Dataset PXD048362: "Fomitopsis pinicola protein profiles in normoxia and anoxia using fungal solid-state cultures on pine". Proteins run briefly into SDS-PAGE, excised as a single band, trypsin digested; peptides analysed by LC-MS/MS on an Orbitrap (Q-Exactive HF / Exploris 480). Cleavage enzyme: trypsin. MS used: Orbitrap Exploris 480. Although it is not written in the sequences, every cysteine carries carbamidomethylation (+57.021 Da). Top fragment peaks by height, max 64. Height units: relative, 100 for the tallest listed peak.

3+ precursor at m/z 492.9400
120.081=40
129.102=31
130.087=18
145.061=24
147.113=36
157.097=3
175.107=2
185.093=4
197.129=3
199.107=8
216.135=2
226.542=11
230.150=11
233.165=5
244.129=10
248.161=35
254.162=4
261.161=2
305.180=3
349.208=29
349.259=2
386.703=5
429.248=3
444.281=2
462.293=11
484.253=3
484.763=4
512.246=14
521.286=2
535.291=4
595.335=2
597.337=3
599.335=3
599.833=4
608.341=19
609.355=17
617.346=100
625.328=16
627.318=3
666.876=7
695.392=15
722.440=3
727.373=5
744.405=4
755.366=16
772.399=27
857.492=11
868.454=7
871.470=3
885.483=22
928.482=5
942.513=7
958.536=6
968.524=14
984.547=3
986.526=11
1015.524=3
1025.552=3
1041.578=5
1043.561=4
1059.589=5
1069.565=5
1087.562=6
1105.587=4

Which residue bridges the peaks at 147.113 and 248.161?
The step is 101.048; threonine (T) has residue mass 101.048 and matches it.

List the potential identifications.
SGVPREEIFLTTK
P(correct): 0.99

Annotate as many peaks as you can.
{"immonium F": 120.081, "y1-H2O": 129.102, "y1-NH3": 130.087, "b2": 145.061, "y1": 147.113, "int GV": 157.097, "y3++": 175.107, "int VP": 197.129, "a3": 216.135, "y2-H2O": 230.150, "int IF-CO": 233.165, "b3": 244.129, "y2": 248.161, "int PR": 254.162, "int IF": 261.161, "y5++": 305.180, "y3": 349.208, "y4-H2O": 444.281, "y4": 462.293, "int PREE": 512.246, "y10-H2O++": 608.341, "y5": 609.355, "y10++": 617.346, "int PREEI": 625.328, "y11++": 666.876, "y12++": 695.392, "y6": 722.440, "a7": 727.373, "b7": 755.366, "int PREEIF": 772.399, "b8": 868.454, "b9": 1015.524}

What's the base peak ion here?
What appears at m/z 617.346 is y10++, namely the last 10 residues (PREEIFLTTK), charge 2+.